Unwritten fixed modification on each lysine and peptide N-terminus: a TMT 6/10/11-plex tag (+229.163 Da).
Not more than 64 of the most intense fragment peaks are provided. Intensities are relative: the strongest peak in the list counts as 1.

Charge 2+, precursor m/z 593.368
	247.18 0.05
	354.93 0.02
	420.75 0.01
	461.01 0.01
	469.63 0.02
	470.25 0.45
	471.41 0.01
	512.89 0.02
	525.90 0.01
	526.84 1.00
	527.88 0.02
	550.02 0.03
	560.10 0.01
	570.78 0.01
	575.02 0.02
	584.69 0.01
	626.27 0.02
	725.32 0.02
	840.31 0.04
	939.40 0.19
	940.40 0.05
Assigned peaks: b4 626.27; b5 725.32; b6 840.31; b7 939.40; b7+i 940.40
Candidates: {"LVAIVDVID": 0.90}
Modified residues: only the fixed ones; Chemical formula: C52[13C]4H97N10[15N]O16; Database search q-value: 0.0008; Species: Homo sapiens; Precursor neutral mass: 1184.721 Da; Peptide ends: one end was not made by the enzyme; Residues whose order the peaks leave open: L1-I4, I8-D9

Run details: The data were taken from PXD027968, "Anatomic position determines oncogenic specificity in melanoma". Species: Homo sapiens. Recorded for this sample: strain: WM3918; material: melanoma cells; genotype: CRKL overexpression; extract: anti-V5 immunoprecipitation; multiplexed groups: V5-tagged CRKL bait (6 replicates) and untagged CRKL control (5 replicates). The peptides come from proteins digested with trypsin. Data were collected with CID fragmentation on Orbitrap Fusion Lumos. Fragments were measured at unit resolution, so match them within 0.5 m/z.